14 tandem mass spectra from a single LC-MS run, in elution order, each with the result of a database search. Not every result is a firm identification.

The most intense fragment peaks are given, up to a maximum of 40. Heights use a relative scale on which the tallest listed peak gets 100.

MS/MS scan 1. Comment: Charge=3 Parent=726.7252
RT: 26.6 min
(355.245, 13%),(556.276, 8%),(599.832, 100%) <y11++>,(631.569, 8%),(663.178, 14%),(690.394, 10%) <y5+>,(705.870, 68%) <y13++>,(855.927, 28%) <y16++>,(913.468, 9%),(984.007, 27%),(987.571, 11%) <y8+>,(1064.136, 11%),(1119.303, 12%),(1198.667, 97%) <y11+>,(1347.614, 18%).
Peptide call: LVAAIDGQPDPGGPTVKDSK[+57.0215]R
Reliability: 0.20
Alternatives: LVAAIDGQPDPGGPTVK[+57.0215]DSKR (0.20); other (0.60)

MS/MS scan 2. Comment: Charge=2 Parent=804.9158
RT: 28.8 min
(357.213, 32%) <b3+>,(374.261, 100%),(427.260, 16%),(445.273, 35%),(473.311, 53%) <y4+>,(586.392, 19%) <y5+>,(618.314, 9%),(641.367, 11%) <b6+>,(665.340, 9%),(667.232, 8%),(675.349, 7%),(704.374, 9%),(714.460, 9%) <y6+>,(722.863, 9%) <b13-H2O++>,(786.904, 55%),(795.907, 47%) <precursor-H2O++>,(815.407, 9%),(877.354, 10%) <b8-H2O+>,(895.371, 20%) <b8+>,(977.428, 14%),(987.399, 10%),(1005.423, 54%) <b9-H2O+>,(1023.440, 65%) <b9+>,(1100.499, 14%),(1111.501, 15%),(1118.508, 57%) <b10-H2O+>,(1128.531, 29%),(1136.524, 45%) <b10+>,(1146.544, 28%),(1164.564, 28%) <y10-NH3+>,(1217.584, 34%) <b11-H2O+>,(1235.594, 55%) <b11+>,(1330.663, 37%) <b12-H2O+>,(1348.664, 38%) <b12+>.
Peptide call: LKDANVDDQIVLNK plus an aluminium ion in place of three protons (+23.958 Da), site not determined
Reliability: 0.90

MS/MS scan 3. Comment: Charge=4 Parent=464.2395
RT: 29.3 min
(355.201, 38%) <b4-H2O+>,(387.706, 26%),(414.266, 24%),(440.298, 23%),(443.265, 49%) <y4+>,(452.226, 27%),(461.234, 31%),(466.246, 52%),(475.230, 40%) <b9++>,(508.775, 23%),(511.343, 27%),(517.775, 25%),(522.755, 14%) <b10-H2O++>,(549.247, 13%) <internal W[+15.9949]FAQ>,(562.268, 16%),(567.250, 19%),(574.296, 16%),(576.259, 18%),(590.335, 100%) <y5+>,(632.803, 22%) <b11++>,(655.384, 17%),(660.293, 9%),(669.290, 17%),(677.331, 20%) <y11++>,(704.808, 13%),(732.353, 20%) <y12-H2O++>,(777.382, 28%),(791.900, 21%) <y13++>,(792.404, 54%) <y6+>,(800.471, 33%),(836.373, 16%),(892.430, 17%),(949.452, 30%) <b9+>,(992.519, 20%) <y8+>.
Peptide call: LGTTQSHHSLW[+15.9949]FAQPK
Reliability: 0.40
Alternatives: other (0.60)

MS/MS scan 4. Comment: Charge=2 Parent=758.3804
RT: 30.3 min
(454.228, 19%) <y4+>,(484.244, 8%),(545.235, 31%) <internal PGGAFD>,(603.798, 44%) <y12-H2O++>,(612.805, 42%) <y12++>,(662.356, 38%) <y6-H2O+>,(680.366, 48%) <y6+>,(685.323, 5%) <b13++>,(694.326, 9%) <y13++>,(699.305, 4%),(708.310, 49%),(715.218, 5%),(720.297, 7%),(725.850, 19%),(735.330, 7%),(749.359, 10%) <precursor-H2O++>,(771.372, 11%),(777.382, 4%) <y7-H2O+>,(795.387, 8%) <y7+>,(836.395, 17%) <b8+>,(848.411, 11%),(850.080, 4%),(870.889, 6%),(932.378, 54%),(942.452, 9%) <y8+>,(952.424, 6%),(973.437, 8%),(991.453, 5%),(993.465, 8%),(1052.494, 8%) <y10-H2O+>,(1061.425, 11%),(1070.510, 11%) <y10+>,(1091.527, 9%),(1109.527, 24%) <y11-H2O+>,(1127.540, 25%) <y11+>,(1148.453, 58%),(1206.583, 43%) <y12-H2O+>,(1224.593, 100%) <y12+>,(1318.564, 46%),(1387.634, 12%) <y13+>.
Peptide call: KYPGGAFDP[+15.9949]LGYSK
Reliability: 0.75
Alternatives: other (0.25)

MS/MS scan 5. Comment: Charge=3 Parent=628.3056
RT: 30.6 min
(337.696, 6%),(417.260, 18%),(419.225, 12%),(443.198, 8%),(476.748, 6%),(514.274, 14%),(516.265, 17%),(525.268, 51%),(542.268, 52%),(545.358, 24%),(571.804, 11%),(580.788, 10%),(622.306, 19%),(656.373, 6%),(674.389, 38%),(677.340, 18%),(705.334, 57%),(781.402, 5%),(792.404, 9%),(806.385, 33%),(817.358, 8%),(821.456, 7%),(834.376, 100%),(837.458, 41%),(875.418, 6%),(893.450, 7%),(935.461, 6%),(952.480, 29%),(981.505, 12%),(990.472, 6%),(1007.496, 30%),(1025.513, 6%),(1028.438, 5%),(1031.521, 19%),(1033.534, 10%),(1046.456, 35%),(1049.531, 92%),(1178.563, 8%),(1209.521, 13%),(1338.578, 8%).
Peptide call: none found

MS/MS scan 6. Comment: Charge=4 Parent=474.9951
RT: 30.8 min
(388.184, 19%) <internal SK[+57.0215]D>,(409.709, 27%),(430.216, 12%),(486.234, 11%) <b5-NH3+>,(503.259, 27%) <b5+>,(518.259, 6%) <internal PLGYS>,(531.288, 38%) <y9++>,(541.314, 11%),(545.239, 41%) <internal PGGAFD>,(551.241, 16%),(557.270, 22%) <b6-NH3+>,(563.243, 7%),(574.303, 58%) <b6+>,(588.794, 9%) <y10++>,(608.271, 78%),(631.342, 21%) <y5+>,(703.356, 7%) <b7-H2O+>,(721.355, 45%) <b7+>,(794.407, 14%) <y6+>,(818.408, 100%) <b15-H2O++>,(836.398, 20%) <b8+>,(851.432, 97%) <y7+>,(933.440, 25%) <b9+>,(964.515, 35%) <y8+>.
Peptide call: KYPGGAFDPLGYSK[+57.0215]DPK
Reliability: 0.65
Alternatives: KYPGGAFDPLGYSKDPK[+57.0215] (0.05); other (0.30)

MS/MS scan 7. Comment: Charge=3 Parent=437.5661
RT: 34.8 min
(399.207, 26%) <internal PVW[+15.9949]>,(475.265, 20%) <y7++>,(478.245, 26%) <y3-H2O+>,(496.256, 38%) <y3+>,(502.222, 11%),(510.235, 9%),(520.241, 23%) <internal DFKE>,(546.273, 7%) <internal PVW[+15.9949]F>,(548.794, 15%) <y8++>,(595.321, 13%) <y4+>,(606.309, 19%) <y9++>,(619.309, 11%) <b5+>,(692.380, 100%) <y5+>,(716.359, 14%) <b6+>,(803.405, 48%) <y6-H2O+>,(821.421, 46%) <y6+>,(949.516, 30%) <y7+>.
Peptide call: VDFKEPVW[+15.9949]FK
Reliability: 0.75
Alternatives: other (0.25)

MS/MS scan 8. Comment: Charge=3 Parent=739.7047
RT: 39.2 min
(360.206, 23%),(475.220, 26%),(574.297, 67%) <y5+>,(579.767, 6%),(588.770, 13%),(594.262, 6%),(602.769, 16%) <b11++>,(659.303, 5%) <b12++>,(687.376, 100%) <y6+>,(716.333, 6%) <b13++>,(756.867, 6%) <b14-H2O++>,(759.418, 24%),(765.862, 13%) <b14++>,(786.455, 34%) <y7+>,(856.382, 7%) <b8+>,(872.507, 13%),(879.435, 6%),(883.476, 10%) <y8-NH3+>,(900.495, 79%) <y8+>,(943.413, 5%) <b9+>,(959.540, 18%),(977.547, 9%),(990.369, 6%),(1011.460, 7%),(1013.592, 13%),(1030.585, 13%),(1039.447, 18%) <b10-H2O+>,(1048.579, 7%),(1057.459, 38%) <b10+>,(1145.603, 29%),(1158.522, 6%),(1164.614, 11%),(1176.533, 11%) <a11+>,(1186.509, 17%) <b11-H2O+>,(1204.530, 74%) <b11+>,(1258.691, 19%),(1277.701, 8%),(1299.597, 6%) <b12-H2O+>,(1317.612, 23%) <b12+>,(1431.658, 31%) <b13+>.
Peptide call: SSSLQS[+27.9949]HTSNFLNVLVDANR
Reliability: 0.10
Alternatives: SS[+27.9949]SLQSHTSNFLNVLVDANR (0.10); SSS[+27.9949]LQSHTSNFLNVLVDANR (0.10); S[+27.9949]SSLQSHTSNFLNVLVDANR (0.10); other (0.60)

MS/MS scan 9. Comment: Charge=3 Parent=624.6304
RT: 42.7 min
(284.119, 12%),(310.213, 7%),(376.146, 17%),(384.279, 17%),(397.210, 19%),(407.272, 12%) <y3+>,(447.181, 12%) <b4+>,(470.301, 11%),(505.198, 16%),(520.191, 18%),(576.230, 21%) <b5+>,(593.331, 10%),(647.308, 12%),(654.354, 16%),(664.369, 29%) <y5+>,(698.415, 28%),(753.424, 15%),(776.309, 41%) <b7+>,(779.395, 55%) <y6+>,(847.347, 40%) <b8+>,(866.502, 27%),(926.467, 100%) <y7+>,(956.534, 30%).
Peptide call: AP[+15.9949]DFEAEAVFDQEFIK
Reliability: 0.70
Alternatives: other (0.30)

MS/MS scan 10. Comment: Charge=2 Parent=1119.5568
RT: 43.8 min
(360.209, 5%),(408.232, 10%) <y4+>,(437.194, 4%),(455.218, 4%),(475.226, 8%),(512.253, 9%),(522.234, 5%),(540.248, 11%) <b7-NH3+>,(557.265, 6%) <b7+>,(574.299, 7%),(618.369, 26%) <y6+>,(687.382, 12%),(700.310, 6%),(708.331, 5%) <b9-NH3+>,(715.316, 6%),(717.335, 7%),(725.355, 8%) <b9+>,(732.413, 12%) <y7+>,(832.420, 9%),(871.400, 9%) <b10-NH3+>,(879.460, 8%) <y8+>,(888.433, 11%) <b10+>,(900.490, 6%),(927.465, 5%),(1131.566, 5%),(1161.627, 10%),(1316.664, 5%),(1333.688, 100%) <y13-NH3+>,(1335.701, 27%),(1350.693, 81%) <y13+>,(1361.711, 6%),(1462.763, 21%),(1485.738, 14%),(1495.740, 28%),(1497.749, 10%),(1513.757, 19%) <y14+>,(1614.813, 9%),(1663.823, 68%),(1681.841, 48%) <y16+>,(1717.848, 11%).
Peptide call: GLAGSGNPAYP[+15.9949]GGPFFNPLGFGK
Reliability: 0.35
Alternatives: other (0.65)

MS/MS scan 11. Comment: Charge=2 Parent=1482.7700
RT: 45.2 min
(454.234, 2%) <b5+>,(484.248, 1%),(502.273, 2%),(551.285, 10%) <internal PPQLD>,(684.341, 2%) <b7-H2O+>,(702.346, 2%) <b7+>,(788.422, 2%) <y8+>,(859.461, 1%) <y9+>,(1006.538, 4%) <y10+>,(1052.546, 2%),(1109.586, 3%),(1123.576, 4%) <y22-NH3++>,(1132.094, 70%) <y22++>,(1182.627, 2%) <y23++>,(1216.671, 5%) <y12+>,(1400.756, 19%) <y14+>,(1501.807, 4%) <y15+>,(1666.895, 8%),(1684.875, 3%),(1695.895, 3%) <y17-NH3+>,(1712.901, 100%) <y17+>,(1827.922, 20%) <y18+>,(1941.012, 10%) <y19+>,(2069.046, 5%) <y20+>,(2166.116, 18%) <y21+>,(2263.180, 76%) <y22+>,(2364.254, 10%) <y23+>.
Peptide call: EAPVGFTPPQLDPNTPSPIFAGS[+27.9949]TGGLLR
Reliability: 0.55
Alternatives: EAPVGFTPPQLDPNTPSPIFAGST[+27.9949]GGLLR (0.30); other (0.15)

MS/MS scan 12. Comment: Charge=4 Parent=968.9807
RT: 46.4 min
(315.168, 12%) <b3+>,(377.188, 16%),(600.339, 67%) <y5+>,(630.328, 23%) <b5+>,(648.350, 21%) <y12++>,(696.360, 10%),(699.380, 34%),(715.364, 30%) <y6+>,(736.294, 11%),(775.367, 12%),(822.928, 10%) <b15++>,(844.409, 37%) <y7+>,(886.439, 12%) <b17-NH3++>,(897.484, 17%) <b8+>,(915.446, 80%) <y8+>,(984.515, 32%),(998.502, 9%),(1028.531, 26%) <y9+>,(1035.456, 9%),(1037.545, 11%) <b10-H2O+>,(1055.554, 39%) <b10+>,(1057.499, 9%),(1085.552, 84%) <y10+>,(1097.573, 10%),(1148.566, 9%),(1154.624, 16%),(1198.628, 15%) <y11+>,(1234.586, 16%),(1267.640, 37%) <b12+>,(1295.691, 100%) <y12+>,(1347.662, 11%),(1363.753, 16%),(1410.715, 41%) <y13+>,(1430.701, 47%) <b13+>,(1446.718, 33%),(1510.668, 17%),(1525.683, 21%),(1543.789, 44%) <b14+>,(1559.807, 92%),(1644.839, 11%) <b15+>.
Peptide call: KGEW[+15.9949]LPGLASPDYLTGSLAGDNGFDPLGLAEDPENLK
Reliability: 0.35
Alternatives: other (0.65)

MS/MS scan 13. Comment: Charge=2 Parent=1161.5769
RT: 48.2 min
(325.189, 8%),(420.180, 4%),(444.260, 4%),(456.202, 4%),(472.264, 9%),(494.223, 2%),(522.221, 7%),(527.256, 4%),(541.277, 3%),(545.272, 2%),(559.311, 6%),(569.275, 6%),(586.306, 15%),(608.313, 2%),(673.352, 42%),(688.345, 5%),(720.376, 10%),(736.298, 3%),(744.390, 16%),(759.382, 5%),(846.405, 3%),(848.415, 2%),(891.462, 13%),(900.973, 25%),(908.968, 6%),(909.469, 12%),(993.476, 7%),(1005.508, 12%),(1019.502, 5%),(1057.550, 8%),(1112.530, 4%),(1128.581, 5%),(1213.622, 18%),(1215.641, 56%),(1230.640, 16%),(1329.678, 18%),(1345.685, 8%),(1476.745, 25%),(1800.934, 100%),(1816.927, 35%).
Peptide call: no confident match

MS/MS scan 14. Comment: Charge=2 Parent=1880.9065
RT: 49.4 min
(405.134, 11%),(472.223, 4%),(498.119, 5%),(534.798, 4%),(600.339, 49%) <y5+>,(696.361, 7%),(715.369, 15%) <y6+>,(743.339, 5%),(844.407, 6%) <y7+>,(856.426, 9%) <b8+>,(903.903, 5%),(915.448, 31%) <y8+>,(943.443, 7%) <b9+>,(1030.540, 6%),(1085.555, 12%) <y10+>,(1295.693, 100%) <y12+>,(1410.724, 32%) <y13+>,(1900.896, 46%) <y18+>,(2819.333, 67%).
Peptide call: GEW[+31.9898]LPGLASPDYLTGSLAGDNGFDPLGLAEDPENLK
Reliability: 0.35
Alternatives: other (0.65)

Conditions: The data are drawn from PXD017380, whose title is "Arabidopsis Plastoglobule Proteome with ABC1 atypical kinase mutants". Biological source: Arabidopsis thaliana. Sample details: strain: Col-0; time: 2.5 weeks growth; medium: soil, 16 hour photoperiod. Protein digestion was performed with trypsin. Measured on Q Exactive.